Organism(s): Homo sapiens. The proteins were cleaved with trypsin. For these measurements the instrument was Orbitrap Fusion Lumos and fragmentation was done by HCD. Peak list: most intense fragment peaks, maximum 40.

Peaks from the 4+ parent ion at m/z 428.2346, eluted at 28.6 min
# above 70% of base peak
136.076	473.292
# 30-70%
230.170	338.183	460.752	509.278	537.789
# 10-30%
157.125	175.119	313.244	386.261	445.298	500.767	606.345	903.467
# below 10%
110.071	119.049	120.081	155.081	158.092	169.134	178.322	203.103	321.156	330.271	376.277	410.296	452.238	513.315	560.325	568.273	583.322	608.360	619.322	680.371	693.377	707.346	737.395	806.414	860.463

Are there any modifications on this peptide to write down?
Yes. Mods: a TMT 6/10/11-plex tag on K2.

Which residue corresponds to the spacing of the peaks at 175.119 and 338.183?
The two peaks differ by 163.064; this matches tyrosine (Y), residue mass 163.063.

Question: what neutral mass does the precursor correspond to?
With 1.00728 as the proton mass, (m/z − 1.00728) × 4 = 1708.909 Da.

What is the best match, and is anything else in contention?
* DK(+229.16)YGPPVRTEYR (very strong)

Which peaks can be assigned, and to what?
y1 +R (175.12) | y2 +Y (338.18) | y4 +TE (568.27) | y7++ +PVR (460.75) | y8++ +P (509.28) | y9++ +G (537.79) | y10++ +Y (619.32) | b2 +DK(+229.16) (473.29) | b4 +YG (693.38) | y1-NH3 (158.09) | y2-NH3 (321.16) | y5-NH3 (707.35) | y6-NH3 (806.41) | y7-NH3 (903.47) | y7-NH3++ (452.24) | y8-NH3++ (500.77) | a2 (445.30) | a3 (608.36) | GP internal (155.08) | PVRTE internal (583.32) | PPVRTE internal (680.37) | Y immonium (136.08) | whole tag (230.17)